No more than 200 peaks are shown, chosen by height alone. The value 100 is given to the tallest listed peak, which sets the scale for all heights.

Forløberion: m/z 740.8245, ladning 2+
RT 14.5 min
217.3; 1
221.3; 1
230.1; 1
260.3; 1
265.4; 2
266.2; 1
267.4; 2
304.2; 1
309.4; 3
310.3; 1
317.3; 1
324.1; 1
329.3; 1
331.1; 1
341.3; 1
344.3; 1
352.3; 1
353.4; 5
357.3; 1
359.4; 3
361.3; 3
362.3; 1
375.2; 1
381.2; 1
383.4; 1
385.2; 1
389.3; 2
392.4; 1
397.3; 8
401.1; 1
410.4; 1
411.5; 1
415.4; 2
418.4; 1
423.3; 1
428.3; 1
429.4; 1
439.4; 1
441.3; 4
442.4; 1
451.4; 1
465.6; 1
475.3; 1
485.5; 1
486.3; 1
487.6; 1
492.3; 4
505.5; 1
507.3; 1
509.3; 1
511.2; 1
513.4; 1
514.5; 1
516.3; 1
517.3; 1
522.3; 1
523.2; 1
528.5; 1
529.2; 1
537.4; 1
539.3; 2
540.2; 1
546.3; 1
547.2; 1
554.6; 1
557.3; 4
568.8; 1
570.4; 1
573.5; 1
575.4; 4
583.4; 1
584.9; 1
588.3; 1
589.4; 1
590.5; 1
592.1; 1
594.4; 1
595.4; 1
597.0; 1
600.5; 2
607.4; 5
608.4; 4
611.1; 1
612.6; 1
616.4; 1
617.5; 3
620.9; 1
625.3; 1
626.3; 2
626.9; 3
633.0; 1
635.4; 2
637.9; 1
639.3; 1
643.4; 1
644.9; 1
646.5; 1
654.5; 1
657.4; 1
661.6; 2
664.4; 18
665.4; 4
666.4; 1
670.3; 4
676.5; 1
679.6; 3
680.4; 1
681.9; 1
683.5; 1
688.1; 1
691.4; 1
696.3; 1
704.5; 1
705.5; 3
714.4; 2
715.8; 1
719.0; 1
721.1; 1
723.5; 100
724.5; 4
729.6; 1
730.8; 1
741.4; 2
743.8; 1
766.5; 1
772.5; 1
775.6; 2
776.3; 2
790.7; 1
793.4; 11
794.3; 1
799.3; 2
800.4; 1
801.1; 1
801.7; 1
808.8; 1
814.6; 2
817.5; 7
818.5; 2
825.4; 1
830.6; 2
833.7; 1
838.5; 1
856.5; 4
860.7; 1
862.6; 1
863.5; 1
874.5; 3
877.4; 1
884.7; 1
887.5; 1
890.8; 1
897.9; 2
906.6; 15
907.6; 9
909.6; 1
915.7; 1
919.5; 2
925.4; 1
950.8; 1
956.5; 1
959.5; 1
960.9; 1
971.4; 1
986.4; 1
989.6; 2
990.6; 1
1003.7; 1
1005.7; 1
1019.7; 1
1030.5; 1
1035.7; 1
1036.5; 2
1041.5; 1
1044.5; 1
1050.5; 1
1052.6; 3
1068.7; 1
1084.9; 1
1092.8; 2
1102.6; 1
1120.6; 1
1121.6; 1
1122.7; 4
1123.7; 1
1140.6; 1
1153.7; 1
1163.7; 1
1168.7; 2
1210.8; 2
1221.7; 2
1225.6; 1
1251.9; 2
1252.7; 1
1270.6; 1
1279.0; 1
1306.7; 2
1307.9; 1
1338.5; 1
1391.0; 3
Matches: {"AASESELEGDMWR": 0.99}
Mods: none
Chemical formula: C61H93N17O24S
Theoretical neutral mass: 1479.6300 Da
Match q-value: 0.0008
Protein's organism: Bombyx mori
Neutral mass: 1479.634 Da
Residues whose order the peaks leave open: A2-E4, S5-E6
Ions assigned:
b4	359.4
y2	361.3
y6++	397.3
y3	492.3
b6-H2O	557.3
b6	575.4
y4	607.4
y5	664.4
y5 iso1	665.4
y12++	705.5
y6-H2O	775.6
y6	793.4
y6 iso1	794.3
b8	817.5
b8 iso1	818.5
b9-H2O	856.5
b9	874.5
y7	906.6
y7 iso1	907.6
y9	1122.7
y9 iso1	1123.7
b12	1306.7
b12 iso1	1307.9

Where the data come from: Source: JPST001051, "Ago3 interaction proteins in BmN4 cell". The sample originates from Bombyx mori. The proteins had been digested by trypsin. Tandem mass spectra were obtained on LTQ Orbitrap Velos by means of CID fragmentation. The fragment scans are low resolution (about ±0.5 m/z).